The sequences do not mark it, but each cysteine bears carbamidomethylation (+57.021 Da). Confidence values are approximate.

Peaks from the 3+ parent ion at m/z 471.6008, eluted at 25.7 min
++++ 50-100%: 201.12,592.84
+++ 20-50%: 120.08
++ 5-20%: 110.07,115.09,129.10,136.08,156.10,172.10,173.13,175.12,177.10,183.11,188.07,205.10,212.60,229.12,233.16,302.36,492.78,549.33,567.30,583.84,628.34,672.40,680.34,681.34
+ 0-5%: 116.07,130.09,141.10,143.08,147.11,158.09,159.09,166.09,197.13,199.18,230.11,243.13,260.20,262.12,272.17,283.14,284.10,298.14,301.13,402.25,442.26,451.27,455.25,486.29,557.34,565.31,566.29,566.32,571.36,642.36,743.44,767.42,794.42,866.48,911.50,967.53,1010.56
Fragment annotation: 158.09 [y1-NH3]; 175.12 [y1]; 201.12 [a2]; 229.12 [b2]; 298.14 [b3-H2O]; 402.25 [y3]; 442.26 [y7++]; 492.78 [y8++]; 549.33 [y9++]; 583.84 [y10-H2O++]; 592.84 [y10++]; 628.34 [y5]; 767.42 [y6-NH3]; 866.48 [y7-NH3]; 967.53 [y8-NH3]
Proposed peptide: DISLTVRPEQVR
Estimated confidence: 0.99
Runners-up: n/a
Molecular formula: C60H105N19O20
Precursor mass error: +1.6 ppm
Bond coverage: 7 of 11
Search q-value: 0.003

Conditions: The sample is from Legionella pneumophila. Peptides were generated by digestion with trypsin. The spectra come from Q Exactive, and fragmentation was by HCD.